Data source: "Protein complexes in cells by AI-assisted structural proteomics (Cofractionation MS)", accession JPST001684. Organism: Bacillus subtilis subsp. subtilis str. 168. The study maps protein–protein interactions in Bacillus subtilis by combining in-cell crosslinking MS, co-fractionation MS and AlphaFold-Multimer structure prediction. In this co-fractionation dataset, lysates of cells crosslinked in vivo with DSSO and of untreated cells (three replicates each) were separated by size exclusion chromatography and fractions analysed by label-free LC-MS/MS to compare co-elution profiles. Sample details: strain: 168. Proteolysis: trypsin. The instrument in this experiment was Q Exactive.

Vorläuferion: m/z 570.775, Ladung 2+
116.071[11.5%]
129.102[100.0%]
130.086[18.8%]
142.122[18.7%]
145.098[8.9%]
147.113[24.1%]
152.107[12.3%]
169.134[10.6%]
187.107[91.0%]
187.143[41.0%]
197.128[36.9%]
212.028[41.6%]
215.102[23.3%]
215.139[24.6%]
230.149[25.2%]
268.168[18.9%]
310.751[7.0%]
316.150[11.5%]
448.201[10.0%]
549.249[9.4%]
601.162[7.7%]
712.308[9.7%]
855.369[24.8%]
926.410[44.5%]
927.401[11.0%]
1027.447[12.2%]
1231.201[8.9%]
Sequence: LTAE(me)YTGDEK
Confidence: highly likely
PTMs: methylation on E4
Calculated monoisotopic mass: 1139.5346 Da
Share of listed intensity explained: 75%
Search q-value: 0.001
Observed mass: 1139.535 Da
Annotation: y1 147.11 | y4 448.20 | y5 549.25 | y6 712.31 | y7 855.37 | y8 926.41 | y9 1027.45 | b2 215.14 | y1-H2O 129.10 | y1-NH3 130.09 | b2-H2O 197.13 | b3-H2O 268.17 | a2 187.14 | AE(me)-CO internal 187.11 | AE(me) internal 215.10 | TAE(me) internal 316.15